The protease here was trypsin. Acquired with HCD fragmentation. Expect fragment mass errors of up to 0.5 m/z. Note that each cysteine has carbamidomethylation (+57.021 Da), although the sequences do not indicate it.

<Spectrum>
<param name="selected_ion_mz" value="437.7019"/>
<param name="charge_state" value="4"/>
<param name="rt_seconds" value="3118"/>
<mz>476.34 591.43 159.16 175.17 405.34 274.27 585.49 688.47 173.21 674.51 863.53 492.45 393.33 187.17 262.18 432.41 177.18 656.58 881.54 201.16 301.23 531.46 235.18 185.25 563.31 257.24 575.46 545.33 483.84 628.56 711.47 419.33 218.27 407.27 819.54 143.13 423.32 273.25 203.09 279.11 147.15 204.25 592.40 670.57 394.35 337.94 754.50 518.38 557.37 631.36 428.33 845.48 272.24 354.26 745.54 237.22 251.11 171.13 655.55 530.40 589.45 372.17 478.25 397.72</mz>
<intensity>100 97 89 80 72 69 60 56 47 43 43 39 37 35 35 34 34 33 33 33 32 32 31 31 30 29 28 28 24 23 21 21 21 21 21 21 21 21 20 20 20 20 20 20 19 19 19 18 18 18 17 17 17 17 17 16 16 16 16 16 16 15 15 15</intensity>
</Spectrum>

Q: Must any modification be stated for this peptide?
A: The answer is no.

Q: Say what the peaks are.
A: 175.17 y1, 274.27 y2, 405.34 y3, 476.34 y4, 591.43 y5, 754.50 y6, 301.23 b2, 354.26 b6^2, 397.72 b7^2, 881.54 b8, 492.45 b13^3, 257.24 y2-17, 273.25 a2

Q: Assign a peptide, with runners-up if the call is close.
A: YHPHGDSSIYDAMVR
ID confidence: 0.99
Runners-up: none found

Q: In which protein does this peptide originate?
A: DNA gyrase subunit A (gyrA, Q9RT53), residues 73 to 87.

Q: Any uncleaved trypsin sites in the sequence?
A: None present.

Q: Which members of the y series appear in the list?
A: y1, y2, y3, y4, y5 and y6.

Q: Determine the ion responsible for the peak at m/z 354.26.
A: The identity of the m/z 354.26 peak is b6^2: the first 6 residues (YHPHGD), charge 2+.